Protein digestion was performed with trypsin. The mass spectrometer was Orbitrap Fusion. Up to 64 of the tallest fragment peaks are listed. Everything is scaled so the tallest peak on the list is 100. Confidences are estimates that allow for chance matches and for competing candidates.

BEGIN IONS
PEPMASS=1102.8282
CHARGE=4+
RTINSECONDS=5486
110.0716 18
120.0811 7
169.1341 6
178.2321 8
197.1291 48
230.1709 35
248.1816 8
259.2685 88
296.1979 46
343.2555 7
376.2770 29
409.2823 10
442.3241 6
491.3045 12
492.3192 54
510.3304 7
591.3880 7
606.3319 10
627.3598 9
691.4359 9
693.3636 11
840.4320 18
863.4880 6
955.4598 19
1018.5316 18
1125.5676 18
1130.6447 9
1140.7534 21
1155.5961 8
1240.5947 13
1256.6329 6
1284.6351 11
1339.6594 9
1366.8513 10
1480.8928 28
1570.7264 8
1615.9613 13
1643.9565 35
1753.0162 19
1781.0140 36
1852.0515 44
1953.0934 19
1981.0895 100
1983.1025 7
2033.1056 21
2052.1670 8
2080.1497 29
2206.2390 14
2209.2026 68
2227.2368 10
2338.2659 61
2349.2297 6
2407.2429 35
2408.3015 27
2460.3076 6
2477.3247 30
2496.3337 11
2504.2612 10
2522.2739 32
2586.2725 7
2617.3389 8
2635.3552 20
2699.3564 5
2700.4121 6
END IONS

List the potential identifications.
1. [TMT6plex]-LVLNK[TMT6plex]NPENYHAEVEQASFGTGVLVDGLDFSDDK[TMT6plex] (99%)

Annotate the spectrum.
immonium H = 110.0716; immonium F = 120.0811; tag ion = 230.1709; b1 = 343.2555; y1 = 376.2770; b2 = 442.3241; y2 = 491.3045; y3 = 606.3319; y4 = 693.3636; y5 = 840.4320; y6 = 955.4598; y8 = 1125.5676; b6 = 1140.7534; y9 = 1240.5947; y10 = 1339.6594; b8 = 1366.8513; b9 = 1480.8928; a10 = 1615.9613; b10 = 1643.9565; a11 = 1753.0162; b11 = 1781.0140; b12 = 1852.0515; a13 = 1953.0934; b13 = 1981.0895; a14 = 2052.1670; b14 = 2080.1497; b15 = 2209.2026; b17 = 2408.3015; b18-18 = 2477.3247

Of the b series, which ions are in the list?
b1, b2, b6, b8, b9, b10, b11, b12, b13, b14, b15 and b17.